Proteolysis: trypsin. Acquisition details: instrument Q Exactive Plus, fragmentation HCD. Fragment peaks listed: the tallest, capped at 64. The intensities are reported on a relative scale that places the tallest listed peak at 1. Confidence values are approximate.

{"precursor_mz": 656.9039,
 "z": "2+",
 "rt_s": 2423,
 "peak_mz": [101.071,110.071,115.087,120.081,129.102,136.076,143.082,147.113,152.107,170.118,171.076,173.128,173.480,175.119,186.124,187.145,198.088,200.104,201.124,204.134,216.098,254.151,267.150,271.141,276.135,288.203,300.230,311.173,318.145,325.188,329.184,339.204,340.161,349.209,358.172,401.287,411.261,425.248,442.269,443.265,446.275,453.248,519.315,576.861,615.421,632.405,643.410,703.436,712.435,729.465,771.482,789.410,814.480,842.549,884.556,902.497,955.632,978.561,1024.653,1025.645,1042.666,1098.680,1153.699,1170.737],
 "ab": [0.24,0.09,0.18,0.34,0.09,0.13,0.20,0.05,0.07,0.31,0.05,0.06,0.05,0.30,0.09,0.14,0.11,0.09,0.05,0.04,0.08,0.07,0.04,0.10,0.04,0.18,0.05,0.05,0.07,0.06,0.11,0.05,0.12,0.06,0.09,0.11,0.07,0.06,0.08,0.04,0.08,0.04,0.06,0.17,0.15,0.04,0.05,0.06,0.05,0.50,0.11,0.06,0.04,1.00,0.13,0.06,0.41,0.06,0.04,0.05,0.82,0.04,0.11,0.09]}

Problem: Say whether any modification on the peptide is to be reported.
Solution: Yes, it carries hydroxyisobutyrylation on K8.

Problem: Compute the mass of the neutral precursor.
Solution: By the relation M = (m/z − 1.00728) × 2, M is 1311.793 Da.

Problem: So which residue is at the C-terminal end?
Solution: Arginine, written R.

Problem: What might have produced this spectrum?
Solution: AAQSLLNK(+86.04)LIR, 0.90

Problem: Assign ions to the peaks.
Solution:
101.071  Imm-Q
115.087  a2
143.082  b2
173.128  internal SL-28
175.119  y1
198.088  internal QS-18
200.104  internal AQ
201.124  internal SL
216.098  internal QS
271.141  b3
288.203  y2
329.184  internal NK(+86.04)
340.161  b4-18
358.172  b4
401.287  y3
442.269  internal LNK(+86.04)
453.248  b5-18
576.861  y9-18^2
615.421  y4
712.435  y5-17
729.465  y5
842.549  y6
955.632  y7
1024.653  y8-18
1025.645  y8-17
1042.666  y8
1153.699  y9-17